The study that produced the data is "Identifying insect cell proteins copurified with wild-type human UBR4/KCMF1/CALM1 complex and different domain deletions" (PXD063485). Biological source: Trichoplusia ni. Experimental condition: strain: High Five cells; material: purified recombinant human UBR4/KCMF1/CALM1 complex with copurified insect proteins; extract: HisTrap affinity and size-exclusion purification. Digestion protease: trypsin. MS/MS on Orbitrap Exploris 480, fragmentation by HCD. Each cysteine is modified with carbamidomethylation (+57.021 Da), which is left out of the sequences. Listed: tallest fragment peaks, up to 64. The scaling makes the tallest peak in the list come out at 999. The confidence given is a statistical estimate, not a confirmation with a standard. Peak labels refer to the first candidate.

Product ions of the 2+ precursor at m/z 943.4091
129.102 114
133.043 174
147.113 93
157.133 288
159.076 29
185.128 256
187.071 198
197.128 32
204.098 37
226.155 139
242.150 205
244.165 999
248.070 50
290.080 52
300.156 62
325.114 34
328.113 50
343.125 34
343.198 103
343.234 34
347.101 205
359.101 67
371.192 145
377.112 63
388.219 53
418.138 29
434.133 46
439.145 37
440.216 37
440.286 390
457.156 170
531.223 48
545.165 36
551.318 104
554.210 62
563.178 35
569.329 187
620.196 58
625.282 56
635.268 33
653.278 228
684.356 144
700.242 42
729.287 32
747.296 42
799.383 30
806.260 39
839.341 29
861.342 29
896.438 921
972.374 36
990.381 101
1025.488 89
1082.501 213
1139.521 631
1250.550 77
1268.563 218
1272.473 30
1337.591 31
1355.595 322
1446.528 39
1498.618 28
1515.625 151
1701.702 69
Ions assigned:
* 244.165 = y2
* 896.438 = y8
* 1139.521 = y11
* 440.286 = y4
* 1355.595 = y13
* 157.133 = a2
* 185.128 = b2
* 653.278 = PDDEPV internal
* 1268.563 = y12
* 1082.501 = y10
* 347.101 = GEC internal
* 242.150 = b3
* 187.071 = GE internal
* 569.329 = y5
* 133.043 = Imm-C(cam)
* 457.156 = EPDD internal
* 1515.625 = y14
* 371.192 = b4
* 684.356 = y6
* 226.155 = y2-H2O
* 129.102 = y1-H2O
* 551.318 = y5-H2O
* 343.198 = a4
* 990.381 = b10
* 147.113 = y1
* 1250.550 = y12-H2O
* 1701.702 = y16
* 359.101 = ECS-H2O internal
* 377.112 = ECS internal
* 300.156 = LGE internal
* 554.210 = PDDEP internal
* 290.080 = EC internal
* 328.113 = PDD internal
* 248.070 = CS internal
* 531.223 = b5
* 434.133 = GECS internal
* 747.296 = b7
* 1446.528 = b14
* 972.374 = b10-H2O
* 343.234 = y3
* 729.287 = b7-H2O
* 197.128 = PV internal
* 1337.591 = y13-H2O
* 799.383 = y7
* 159.076 = GE-CO internal
* 861.342 = b9
Match: ALGECSEGGEPDDEPVPK 99%
Modifications: only the fixed ones | Molecular formula: C77H120N20O33S | Precursor mass error: -0.6 ppm | Explained intensity: 91% | Cleavages seen: 16 of 17 | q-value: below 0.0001 | Protein's organism: Trichoplusia ni | Observed mass: 1884.804 Da | Order not shown by the fragments: A1-L2